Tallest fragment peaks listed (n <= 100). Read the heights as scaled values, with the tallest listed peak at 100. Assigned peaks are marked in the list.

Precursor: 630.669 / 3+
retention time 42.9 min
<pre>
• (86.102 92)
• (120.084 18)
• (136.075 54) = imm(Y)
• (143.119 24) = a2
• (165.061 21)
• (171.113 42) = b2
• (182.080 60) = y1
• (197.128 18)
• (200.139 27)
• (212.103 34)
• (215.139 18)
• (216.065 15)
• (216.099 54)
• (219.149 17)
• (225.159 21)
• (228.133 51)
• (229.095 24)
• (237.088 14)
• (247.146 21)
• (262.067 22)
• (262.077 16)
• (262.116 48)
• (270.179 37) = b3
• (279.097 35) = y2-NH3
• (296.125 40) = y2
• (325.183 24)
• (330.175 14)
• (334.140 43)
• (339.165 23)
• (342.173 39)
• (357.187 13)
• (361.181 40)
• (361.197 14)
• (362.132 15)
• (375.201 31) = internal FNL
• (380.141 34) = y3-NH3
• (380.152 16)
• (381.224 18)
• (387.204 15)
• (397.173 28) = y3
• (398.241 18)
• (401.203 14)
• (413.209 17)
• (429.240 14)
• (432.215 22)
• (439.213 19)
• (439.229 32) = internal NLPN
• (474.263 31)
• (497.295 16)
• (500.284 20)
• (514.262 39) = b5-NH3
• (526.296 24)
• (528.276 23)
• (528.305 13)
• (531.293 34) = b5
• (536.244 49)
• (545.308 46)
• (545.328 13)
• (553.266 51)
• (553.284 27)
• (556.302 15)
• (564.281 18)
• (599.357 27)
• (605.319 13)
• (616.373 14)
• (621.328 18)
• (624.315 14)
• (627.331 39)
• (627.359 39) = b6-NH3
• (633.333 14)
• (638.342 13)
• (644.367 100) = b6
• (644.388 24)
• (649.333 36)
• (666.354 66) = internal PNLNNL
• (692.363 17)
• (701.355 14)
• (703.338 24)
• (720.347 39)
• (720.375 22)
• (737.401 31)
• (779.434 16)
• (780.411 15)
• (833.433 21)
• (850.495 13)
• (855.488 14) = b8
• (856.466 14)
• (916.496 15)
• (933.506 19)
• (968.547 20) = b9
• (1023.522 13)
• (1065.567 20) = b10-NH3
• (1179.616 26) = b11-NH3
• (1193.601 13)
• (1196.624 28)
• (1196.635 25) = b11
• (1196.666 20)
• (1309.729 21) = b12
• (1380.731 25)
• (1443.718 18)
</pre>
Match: VAVFNLPNLNNLAITNY 0.99
Modifications: none
Elemental formula: C87H136N22O25
Monoisotopic mass: 1889.0047 Da
Cleavages seen: 11 of 16
Source protein: Cag pathogenicity island protein CagA (CagA, A0A097ZNM1)
Cleavage: one end was not made by the enzyme
Residues the ladder does not order: V1-A2, F4-N5, P7-N8, A13-I14

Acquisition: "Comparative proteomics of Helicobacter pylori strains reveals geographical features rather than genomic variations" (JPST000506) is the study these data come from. Conditions of this sample: organism: Helicobacter pylori. Proteolysis: trypsin.